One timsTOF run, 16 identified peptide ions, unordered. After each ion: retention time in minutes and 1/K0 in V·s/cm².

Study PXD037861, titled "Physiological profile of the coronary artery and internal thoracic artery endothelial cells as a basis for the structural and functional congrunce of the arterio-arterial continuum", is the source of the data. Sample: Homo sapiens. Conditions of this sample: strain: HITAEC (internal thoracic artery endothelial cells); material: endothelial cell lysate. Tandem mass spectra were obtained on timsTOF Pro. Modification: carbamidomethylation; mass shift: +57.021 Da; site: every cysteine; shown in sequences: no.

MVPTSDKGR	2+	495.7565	6.6	0.859
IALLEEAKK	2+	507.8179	15.2	0.887
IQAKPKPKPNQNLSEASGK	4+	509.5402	7.2	0.867
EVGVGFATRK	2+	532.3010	12.1	0.881
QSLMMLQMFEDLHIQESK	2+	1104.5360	41.4	1.273
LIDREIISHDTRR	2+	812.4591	12.3	1.088
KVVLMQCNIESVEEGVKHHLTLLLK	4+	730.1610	37.7	0.931
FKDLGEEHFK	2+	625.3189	12.8	0.958
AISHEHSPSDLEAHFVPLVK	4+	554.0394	23.7	0.925
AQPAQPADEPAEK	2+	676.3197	8.1	0.955
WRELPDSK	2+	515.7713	11.5	0.866
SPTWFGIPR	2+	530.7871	29.2	0.871
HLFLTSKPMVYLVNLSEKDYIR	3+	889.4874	35.4	1.141
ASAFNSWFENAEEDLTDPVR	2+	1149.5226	41.7	1.260
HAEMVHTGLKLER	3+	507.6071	12.3	0.868
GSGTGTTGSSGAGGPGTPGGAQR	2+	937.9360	8.0	1.069